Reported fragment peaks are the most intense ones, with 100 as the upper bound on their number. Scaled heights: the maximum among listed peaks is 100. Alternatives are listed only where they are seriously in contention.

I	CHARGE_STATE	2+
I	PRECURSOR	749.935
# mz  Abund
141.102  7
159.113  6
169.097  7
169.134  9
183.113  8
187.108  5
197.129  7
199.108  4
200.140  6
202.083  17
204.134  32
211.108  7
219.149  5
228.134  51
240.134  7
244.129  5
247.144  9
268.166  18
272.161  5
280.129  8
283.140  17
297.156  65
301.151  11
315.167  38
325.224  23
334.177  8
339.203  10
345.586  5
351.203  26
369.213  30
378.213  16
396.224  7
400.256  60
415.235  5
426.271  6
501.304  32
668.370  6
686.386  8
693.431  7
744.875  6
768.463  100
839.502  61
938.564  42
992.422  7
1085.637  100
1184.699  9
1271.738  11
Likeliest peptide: LNSVFVAPAVTPVKG [near certain, 99%]
Modified residues: none
Explained intensity: 88%
Protein match: Cyclic GMP-AMP phosphodiesterase SMPDL3A (Smpdl3a, P70158)
Neutral mass: 1497.855 Da
Order not fixed by the main ion series: L1-N2, P8-V10, P12-V13, K14-G15
Assignments: 204.13 is y_2 | 400.26 is y_4 | 501.30 is y_5 | 768.46 is y_8 | 839.50 is y_9 | 938.56 is y_10 | 1085.64 is y_11 | 1184.70 is y_12 | 1271.74 is y_13 | 228.13 is b_2 | 315.17 is b_3 | 187.11 is y_2-17 | 211.11 is b_2-17 | 297.16 is b_3-18 | 396.22 is b_4-18 | 200.14 is a_2 | 141.10 is internal-AP-28 | 169.10 is internal-AP | 169.13 is internal-PV-28 | 197.13 is internal-PV | 199.11 is internal-TP | 202.08 is internal-NS | 219.15 is internal-VF-28 | 240.13 is internal-APA | 247.14 is internal-VF | 268.17 is internal-VAP | 272.16 is internal-AVT | 283.14 is internal-NSV-18 | 301.15 is internal-NSV | 325.22 is internal-PVK | 334.18 is internal-SVF | 339.20 is internal-VAPA | 369.21 is internal-PAVT | 415.24 is internal-FVAP | 426.27 is internal-TPVK

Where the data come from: The peptides under study were measured in the absence of a protease digestion step. The mass spectrometer was Q Exactive.